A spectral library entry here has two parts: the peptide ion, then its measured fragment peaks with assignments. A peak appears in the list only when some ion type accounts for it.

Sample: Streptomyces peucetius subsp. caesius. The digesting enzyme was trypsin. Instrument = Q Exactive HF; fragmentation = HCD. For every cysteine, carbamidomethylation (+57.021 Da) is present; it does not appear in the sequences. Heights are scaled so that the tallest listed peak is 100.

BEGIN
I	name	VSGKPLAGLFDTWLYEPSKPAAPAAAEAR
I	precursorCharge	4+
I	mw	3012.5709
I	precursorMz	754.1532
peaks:
(211.14,4) int. PL
(216.13,21) a(3)
(217.08,5) int. DT
(226.12,4) b(3)-H2O
(240.13,9) int. PAA
(246.16,18) y(2)
(249.16,6) int. LY-CO
(265.12,8) int. YE-CO
(272.18,35) int. WL-CO
(277.15,5) int. LY
(288.14,6) int. TW
(293.11,7) int. YE
(300.17,14) int. WL
(313.19,43) int. PSK
(339.20,4) int. PLAG
(343.19,13) y(7)²⁺
(372.22,4) b(4)
(446.23,4) y(4)
(452.28,4) int. PLAGL
(462.75,6) y(10)²⁺
(517.27,13) y(5)
(552.32,13) int. PSKPAA
(588.31,14) y(6)
(593.83,4) b(12)²⁺
(618.84,29) y(13)²⁺
(653.40,4) b(7)
(674.35,4) y(14)-H2O²⁺
(685.36,42) y(7)
(710.43,8) b(8)
(756.40,8) y(8)
(764.90,13) y(15)²⁺
(821.44,11) y(16)²⁺
(823.50,14) b(9)
(827.43,7) y(9)
(914.48,8) y(17)²⁺
(924.49,100) y(10)
(1085.60,5) b(11)
(1168.63,6) b(12)-H2O
(1186.64,8) b(12)
(1207.60,21) y(23)-H2O²⁺
(1236.67,17) y(13)
END
Probability correct: 99%

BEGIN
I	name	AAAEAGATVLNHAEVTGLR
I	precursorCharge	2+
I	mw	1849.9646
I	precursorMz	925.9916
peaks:
(143.08,42) b(2)
(158.09,10) y(1)-NH3
(175.12,54) y(1)
(201.09,47) int. AE
(214.12,47) b(3)
(272.12,44) int. AAE
(315.17,15) a(4)
(325.15,10) b(4)-H2O
(329.15,10) int. AEAG
(343.16,41) b(4)
(345.22,13) y(3)
(446.27,25) y(4)
(453.21,13) b(6)-H2O
(471.22,24) b(6)
(542.26,15) b(7)
(545.34,31) y(5)
(625.30,27) b(8)-H2O
(674.38,22) y(6)
(719.39,23) y(14)²⁺
(724.36,17) b(9)-H2O
(745.42,41) y(7)
(754.92,25) y(15)²⁺
(854.95,11) y(17)²⁺
(882.48,50) y(8)
(916.98,17) prec-H2O²⁺
(917.47,26) prec-NH3²⁺
(996.52,90) y(9)
(1092.58,10) y(10)-NH3
(1109.61,100) y(10)
(1208.67,58) y(11)
(1292.68,12) y(12)-NH3
(1309.72,75) y(12)
(1380.75,18) y(13)
(1437.78,81) y(14)
(1508.83,41) y(15)
END
Probability correct: 99%

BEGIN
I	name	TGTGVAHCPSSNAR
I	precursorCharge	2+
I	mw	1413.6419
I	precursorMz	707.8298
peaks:
(110.07,10) imm. H
(159.08,9) b(2)
(175.12,14) y(1)
(209.10,12) int. AH
(299.13,9) b(4)-H2O
(317.15,15) b(4)
(369.13,9) int. AHC
(398.21,9) b(5)-H2O
(578.27,7) y(11)²⁺
(619.79,7) y(12)-H2O²⁺
(624.31,7) b(7)
(631.32,100) y(6)
(698.83,9) prec-H2O²⁺
(699.32,7) prec-NH3²⁺
(791.35,68) y(7)
(928.41,53) y(8)
(999.45,49) y(9)
(1155.52,9) y(11)
END
Probability correct: 99%